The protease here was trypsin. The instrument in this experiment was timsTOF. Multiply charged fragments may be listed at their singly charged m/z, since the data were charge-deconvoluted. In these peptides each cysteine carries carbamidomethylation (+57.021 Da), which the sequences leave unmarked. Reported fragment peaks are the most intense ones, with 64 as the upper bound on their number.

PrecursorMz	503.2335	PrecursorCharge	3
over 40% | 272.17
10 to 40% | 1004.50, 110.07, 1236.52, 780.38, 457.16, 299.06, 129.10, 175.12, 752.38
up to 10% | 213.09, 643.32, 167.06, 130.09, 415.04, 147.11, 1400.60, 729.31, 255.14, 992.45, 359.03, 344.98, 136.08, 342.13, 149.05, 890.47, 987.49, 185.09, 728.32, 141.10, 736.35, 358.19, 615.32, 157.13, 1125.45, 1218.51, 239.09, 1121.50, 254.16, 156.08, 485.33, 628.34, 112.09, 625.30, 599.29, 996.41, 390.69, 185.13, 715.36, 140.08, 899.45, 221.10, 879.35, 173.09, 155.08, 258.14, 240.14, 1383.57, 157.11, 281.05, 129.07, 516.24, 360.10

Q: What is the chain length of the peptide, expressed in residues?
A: Number of residues: 13.

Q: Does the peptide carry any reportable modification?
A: No modifications to list.

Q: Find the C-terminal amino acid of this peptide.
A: Residue: arginine (R).

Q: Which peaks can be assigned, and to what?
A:
110.07,imm. H
112.09,imm. R-NH3
157.11,y1-H2O
175.12,y1
185.09,int. PS
213.09,int. PD
254.16,y2-H2O
255.14,y2-NH3
272.17,y2
342.13,int. PDE
358.19,b3
360.10,int. DED
390.69,b7^2
457.16,int. PDED
516.24,y4
615.32,a6
625.30,b6-H2O
643.32,b6
728.32,y6
752.38,a7
780.38,b7
992.45,b9
1121.50,b10
1218.51,b11-H2O
1236.52,b11

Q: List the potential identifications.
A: NSRPSTHPDEDPR (0.99)